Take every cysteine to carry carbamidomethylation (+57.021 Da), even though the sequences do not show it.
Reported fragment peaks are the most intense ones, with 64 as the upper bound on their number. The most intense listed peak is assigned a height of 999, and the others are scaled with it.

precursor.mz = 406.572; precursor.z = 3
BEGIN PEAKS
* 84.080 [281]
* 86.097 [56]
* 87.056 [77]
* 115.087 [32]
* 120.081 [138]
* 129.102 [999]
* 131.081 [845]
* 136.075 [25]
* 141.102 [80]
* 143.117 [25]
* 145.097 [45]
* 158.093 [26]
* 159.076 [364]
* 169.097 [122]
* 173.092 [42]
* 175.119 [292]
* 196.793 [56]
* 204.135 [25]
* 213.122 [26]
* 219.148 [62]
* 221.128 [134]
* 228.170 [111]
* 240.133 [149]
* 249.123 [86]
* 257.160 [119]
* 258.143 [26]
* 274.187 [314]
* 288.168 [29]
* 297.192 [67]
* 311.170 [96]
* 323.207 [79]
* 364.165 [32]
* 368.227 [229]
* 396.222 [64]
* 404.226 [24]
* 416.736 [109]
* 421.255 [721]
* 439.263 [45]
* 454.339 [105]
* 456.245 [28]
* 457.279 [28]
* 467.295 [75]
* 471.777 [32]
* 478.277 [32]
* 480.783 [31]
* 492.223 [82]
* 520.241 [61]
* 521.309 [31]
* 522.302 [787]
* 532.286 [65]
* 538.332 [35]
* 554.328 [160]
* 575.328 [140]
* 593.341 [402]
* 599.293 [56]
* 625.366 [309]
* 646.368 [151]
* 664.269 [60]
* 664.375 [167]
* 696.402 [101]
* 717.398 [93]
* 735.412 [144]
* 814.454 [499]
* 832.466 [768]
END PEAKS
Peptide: SAVKPAAATFVR - very high, 99%
Formula: C55H92N16O15
Explained intensity: 79%
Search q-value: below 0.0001
Protein match: Superoxide dismutase (SMACR_05700, A0A8S8ZSY2)
Species: Sordaria macrospora
Neutral mass: 1216.694 Da
Stretches of unproven order: S1-A2
Fragment ions: 84.080 K-NH3 immonium, 120.081 F immonium, 131.081 a2+, 141.102 int(PA-CO), 145.097 int(AT-CO), 158.093 y1-NH3+, 159.076 b2+, 169.097 int(PA), 173.092 int(AT), 175.119 y1+, 221.128 int(TF-CO), 228.170 int(VK), 240.133 b3-H2O+, 249.123 int(TF), 257.160 y2-NH3+, 258.143 b3+, 274.187 y2+, 288.168 y5-H2O++, 297.192 int(KPA), 311.170 int(PAAA), 368.227 b4-H2O+, 404.226 y3-NH3+, 416.736 y8++, 421.255 y3+, 471.777 y9-H2O++, 480.783 y9++, 521.309 y10-H2O++, 522.302 y4+, 554.328 b6+, 575.328 y5-H2O+, 593.341 y5+, 625.366 b7+, 646.368 y6-H2O+, 664.375 y6+, 696.402 b8+, 717.398 y7-H2O+, 735.412 y7+, 814.454 y8-H2O+, 832.466 y8+

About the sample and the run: The sample was taken from Sordaria macrospora. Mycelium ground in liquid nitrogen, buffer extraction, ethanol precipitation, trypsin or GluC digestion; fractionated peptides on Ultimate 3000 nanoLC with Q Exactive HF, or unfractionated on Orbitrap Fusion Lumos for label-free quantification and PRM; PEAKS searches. Experimental condition: strain: R19027 (wild type); genotype: wild type; genome: PRJNA391581; material: mycelium; time: 7 days; medium: BMM liquid medium; method: trypsin digestion, pH 8. Cleaved with trypsin.